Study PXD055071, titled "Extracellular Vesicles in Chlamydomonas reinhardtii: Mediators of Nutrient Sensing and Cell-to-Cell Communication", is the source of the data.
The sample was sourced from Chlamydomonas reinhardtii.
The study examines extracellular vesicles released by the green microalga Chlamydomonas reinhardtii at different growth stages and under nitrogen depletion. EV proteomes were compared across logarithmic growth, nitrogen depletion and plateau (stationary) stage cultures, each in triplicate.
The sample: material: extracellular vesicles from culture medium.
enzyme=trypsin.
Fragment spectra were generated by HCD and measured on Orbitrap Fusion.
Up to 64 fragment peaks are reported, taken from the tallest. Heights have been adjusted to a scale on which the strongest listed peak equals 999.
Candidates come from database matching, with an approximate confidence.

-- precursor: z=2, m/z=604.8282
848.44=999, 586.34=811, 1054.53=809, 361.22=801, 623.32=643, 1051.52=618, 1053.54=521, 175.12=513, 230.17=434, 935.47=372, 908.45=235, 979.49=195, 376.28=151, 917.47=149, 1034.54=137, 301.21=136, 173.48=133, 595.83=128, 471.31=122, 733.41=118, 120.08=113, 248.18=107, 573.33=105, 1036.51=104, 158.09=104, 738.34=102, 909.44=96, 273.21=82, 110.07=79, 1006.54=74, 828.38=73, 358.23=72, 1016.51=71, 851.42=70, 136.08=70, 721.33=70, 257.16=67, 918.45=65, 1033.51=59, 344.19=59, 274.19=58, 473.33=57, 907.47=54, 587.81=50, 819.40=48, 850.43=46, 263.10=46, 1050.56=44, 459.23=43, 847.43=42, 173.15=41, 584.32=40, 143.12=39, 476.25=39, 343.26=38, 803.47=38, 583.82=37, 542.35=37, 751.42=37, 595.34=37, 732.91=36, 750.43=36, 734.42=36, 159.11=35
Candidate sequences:
  [TMT6plex]-AGLDFDSVR: 0.99
PTMs: a TMT 6/10/11-plex tag on the N-terminus | Chemical formula: C50[13C]4H86N13[15N]O17 | Intensity explained: 61% | Bond coverage: 8 of 8 | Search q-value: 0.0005 | Observed mass: 1207.642 Da | Residues the ladder does not order: none
Fragment ions:
mz,ion
120.08,F immonium
158.09,y1-NH3
175.12,y1
230.17,intact tag
257.16,y2-NH3
263.10,int. DF
273.21,a1
274.19,y2
301.21,b1
344.19,y3-NH3
358.23,b2
361.22,y3
471.31,b3
476.25,y4
586.34,b4
595.83,precursor-H2O^2+
623.32,y5
733.41,b5
738.34,y6
848.44,b6
851.42,y7
907.47,a7
908.45,y8
917.47,b7-H2O
935.47,b7
1006.54,a8
1034.54,b8